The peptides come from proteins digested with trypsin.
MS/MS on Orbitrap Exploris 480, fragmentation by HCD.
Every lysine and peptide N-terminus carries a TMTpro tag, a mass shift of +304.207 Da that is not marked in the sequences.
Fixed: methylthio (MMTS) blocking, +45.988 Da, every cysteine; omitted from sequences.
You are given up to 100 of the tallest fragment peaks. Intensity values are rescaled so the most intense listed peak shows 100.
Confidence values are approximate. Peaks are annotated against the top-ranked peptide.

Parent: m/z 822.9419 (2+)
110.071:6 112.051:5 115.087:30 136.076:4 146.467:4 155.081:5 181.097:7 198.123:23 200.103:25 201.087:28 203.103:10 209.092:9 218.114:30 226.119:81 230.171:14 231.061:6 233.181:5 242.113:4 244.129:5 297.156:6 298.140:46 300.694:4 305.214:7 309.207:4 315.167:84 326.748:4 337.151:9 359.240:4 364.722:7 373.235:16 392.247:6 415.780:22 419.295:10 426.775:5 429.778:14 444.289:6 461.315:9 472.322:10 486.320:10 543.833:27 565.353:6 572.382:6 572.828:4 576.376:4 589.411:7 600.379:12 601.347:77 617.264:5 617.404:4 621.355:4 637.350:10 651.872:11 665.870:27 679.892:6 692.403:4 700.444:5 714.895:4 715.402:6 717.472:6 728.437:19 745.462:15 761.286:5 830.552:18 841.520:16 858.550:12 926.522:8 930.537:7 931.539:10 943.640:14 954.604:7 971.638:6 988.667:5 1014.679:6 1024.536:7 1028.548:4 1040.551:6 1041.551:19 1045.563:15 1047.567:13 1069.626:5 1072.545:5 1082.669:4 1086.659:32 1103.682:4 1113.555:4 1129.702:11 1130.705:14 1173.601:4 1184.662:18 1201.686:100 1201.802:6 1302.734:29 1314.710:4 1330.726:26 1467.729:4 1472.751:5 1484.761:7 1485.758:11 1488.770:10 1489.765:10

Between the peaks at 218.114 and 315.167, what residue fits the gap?
The observed gap, 97.053, agrees with the residue mass of proline (P), 97.053.

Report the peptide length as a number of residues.
The peptide has 12 residues.

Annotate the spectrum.
mz,ion
218.11,y2
315.17,y3
461.32,b1
617.40,b3
745.46,b4
858.55,b5
971.64,b6
486.32,b6++
1086.66,b7
543.83,b7++
1201.69,b8
601.35,b8++
1330.73,b9
665.87,b9++
200.10,y2-H2O
201.09,y2-NH3
297.16,y3-H2O
298.14,y3-NH3
600.38,b3-NH3
728.44,b4-NH3
841.52,b5-NH3
954.60,b6-NH3
1069.63,b7-NH3
1184.66,b8-NH3
589.41,a3
717.47,a4
830.55,a5
943.64,a6
1302.73,a9
198.12,internal-PQ-CO
226.12,internal-PQ
231.06,internal-DD
305.21,tag ion

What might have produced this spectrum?
RGVQIIDDEPQA
How sure: firm, 99%

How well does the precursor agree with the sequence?
The m/z calculates to 822.9474, so the error is -6.7 ppm.